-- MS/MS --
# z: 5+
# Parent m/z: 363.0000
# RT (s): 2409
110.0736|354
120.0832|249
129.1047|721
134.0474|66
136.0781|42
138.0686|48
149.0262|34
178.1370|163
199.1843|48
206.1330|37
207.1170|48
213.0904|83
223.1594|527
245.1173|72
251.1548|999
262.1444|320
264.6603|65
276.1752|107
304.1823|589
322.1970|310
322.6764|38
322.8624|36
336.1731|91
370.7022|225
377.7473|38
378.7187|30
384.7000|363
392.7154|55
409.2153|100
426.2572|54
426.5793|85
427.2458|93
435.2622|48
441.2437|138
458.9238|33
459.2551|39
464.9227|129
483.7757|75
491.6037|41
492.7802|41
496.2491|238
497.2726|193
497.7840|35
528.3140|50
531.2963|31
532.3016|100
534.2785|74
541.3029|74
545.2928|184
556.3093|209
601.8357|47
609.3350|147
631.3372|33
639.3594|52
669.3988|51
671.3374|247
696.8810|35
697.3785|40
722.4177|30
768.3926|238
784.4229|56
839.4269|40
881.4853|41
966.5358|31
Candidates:
#1 HLAPDYRVHIISFKD (confident)
Mods: none | Calculated mass: 1809.9526 Da | Mass error: +6.1 ppm | Matched intensity: 62% | Bonds covered: 10 of 14 | Protein: Glycine amidinotransferase, mitochondrial (GATM, P50440)
Assignments: 110.0736 -> imm H, 120.0832 -> imm F, 134.0474 -> y1, 136.0781 -> imm Y, 213.0904 -> internal-PD, 223.1594 -> a2, 245.1173 -> y2-NH3, 251.1548 -> b2, 262.1444 -> y2, 276.1752 -> internal-FK, 304.1823 -> b3-H2O, 322.1970 -> b3, 409.2153 -> y3, 426.5793 -> y10^3, 464.9227 -> y11^3, 496.2491 -> y4, 497.2726 -> y12^3, 534.2785 -> b5, 545.2928 -> b9^2, 556.3093 -> internal-YRVH, 601.8357 -> b10^2, 609.3350 -> y5, 639.3594 -> y10^2, 696.8810 -> y11^2, 697.3785 -> y11^2 iso1, 722.4177 -> y6, 768.3926 -> internal-PDYRVH

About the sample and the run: The sample comes from Homo sapiens. Precursor fragmentation: HCD.